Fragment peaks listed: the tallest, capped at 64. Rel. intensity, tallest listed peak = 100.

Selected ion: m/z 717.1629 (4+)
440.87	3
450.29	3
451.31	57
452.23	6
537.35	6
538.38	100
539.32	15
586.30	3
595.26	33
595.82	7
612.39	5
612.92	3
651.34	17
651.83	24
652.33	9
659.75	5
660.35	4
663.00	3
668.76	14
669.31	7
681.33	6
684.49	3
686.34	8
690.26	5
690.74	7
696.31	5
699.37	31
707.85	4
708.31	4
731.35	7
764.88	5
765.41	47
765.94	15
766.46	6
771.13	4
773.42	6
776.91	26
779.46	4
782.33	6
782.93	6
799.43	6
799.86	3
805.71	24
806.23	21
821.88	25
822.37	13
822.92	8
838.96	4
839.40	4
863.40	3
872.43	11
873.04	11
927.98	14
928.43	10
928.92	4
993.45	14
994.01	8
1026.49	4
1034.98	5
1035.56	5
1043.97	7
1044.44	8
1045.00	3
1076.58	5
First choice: (tmtpro)-DPTLTDELLNILTELTQLSK(tmtpro)
P(correct): 99%
Other possibilities: -
Formula: C115[13C]14H219N25[15N]4O42; Calculated monoisotopic mass: 2864.6244 Da; Mass error: -0.6 ppm; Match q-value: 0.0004; Organism: Homo sapiens; Observed mass: 2864.622 Da; Order not shown by the fragments: D1-L4, T5-E7, L9-I11, E14-L15
Peak identities:
  451.31 y1
  452.23 y1+i
  538.38 y2
  539.32 y2+i
  595.26 b8^2
  651.34 y3
  731.35 b4
  765.41 b11^2
  779.46 y4
  821.88 b12^2
  872.43 b13^2
  927.98 b14-H2O^2
  994.01 b15^2
  1076.58 b7

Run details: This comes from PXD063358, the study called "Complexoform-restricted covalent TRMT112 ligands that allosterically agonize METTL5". The sample originates from Homo sapiens. The sample: strain: Ramos; material: cells; extract: streptavidin enrichment of probe-labelled proteins (protein-directed ABPP); method: TMT multiplex, MS3, Orbitrap; multiplexed conditions: DMSO or competitors FWG-1A, FWG-1B, FWG-2A, FWG-2B (50 µM, 3 h) followed by alkyne probes FWG-3A, FWG-3B, FWG-4A, FWG-4B (10 µM, 1 h); fraction: 10. Proteins were subjected to digestion with trypsin. The spectra were recorded with CID fragmentation. Fragment m/z values are accurate only to about 0.5.